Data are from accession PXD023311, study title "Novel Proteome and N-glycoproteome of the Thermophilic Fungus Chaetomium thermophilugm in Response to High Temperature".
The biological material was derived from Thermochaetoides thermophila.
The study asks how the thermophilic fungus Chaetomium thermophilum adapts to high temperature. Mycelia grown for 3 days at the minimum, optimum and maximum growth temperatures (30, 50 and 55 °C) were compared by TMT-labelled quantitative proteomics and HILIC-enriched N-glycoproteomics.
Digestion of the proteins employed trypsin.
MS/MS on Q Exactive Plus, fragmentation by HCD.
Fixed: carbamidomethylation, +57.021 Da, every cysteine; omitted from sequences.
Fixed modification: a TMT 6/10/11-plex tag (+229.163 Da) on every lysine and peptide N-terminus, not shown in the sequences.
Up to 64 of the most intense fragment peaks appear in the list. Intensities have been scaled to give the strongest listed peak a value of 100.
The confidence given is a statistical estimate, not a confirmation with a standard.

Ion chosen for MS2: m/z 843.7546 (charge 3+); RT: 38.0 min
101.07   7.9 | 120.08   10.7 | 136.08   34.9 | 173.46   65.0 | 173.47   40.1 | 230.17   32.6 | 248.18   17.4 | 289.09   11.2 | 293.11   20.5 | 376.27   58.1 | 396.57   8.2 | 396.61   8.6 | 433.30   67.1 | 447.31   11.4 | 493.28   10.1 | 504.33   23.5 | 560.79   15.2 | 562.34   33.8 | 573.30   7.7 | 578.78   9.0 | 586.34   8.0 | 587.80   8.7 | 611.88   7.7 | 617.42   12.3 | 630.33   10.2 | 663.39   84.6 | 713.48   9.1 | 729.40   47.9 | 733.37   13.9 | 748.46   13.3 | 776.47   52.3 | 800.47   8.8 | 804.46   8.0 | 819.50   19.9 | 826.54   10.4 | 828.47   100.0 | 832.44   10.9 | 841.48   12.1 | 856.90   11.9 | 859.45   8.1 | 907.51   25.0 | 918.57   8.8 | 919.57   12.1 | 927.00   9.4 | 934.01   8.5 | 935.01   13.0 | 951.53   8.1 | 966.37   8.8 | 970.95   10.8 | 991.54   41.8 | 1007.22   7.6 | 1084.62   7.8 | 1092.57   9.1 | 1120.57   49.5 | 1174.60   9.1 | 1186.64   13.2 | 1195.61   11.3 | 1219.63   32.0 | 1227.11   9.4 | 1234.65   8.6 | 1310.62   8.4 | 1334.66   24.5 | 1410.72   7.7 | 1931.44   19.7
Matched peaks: 101.07 = imm. Q, 136.08 = imm. Y, 230.17 = whole tag, 289.09 = internal CQ, 293.11 = internal YE, 376.27 = y1+, 433.30 = y2+, 562.34 = y3+, 573.30 = b3+, 630.33 = b4+, 663.39 = y4+, 729.40 = b5+, 776.47 = y5+, 800.47 = a6+, 828.47 = b6+, 907.51 = y6+, 991.54 = b7+, 1120.57 = b8+, 1195.61 = y8+, 1219.63 = b9+, 1310.62 = y9+, 1334.66 = b10+
Possible peptides:
1. EVDGVVYEVDCQMITEGK: 0.99
Mods: only the fixed ones
Molecular formula: C103[13C]8H179N23[15N]2O37S2
Calculated monoisotopic mass: 2528.2544 Da
Error: -4.9 ppm
Bond coverage: 14 of 17
Source protein: Translationally-controlled tumor protein homolog (CTHT_0070020, G0SHH3)
Position in protein: 22-39
Protein's organism: Chaetomium thermophilum
Precursor neutral mass: 2528.242 Da
Residues whose order the peaks leave open: E1-D3, C11-Q12